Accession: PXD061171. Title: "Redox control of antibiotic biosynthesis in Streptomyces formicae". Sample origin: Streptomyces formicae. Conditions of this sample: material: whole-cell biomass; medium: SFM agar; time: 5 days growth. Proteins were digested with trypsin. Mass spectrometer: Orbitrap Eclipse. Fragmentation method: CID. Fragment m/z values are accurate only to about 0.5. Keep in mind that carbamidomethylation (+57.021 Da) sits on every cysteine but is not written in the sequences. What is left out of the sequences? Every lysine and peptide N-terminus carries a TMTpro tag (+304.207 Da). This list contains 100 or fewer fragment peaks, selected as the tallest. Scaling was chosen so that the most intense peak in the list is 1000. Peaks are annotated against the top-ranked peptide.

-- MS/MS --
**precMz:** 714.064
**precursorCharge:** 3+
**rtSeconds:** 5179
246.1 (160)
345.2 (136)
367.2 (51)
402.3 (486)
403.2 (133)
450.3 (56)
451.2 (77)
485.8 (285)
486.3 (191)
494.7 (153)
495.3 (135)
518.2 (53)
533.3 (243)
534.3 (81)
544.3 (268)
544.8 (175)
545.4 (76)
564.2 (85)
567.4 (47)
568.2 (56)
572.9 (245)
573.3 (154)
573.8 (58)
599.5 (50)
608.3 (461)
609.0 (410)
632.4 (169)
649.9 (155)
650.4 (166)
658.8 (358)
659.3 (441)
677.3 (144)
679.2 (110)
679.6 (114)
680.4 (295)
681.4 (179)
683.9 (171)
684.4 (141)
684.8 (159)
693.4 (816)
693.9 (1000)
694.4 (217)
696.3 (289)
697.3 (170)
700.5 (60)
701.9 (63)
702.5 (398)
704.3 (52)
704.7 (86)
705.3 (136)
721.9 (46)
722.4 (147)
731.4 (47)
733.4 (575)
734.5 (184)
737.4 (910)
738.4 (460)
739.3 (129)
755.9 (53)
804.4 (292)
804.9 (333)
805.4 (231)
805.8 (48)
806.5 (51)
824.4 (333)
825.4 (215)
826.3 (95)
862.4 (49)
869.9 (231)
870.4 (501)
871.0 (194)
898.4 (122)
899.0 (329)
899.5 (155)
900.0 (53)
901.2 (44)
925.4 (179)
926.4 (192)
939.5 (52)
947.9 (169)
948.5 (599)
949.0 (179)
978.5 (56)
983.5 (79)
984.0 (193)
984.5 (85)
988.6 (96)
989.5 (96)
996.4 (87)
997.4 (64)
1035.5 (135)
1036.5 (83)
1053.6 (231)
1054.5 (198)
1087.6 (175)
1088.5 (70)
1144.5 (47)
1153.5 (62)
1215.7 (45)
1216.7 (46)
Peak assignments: y(2) = 246.1; y(3) = 345.2; y(4) = 402.3; y(5) = 533.3; y(6) = 680.4; y(7) = 737.4; y(8) = 824.4; y(9) = 925.4; y(11) = 1053.6; b(3) = 632.4; b(4) = 733.4; b(7) = 988.6; b(9) 2+ = 572.9; b(10) = 1215.7; b(10) 2+ = 608.3; b(11) 2+ = 659.3; b(12) 2+ = 702.5; b(14) 2+ = 804.9; b(15) 2+ = 870.4; b(16) 2+ = 899.0; b(17) 2+ = 948.5; b(18) 2+ = 983.5; y(10)-H2O = 978.5; y(11)-H2O 2+ = 518.2; b(10)-H2O 2+ = 599.5; b(11)-H2O 2+ = 649.9; b(12)-H2O 2+ = 693.4; b(13)-H2O 2+ = 721.9; y(4) M+1 = 403.2; y(5) M+1 = 534.3; b(4) M+1 = 734.5; y(7) M+1 = 738.4; y(8) M+1 = 825.4
Sequence: TLLTPSAVGATSGFMGVAR (prob. 0.99)
PTMs: only the fixed ones | Intensity explained: 49% | Cleavages seen: 14 of 18 | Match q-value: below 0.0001 | Protein: Cupin (Cyclase/monooxygenase) (KY5_6670c, A0A291QJF4) | Protein positions: 26-44 | Species: Streptomyces formicae | Observed mass: 2139.170 Da | Order not fixed by the main ion series: T1-L3, P5-A7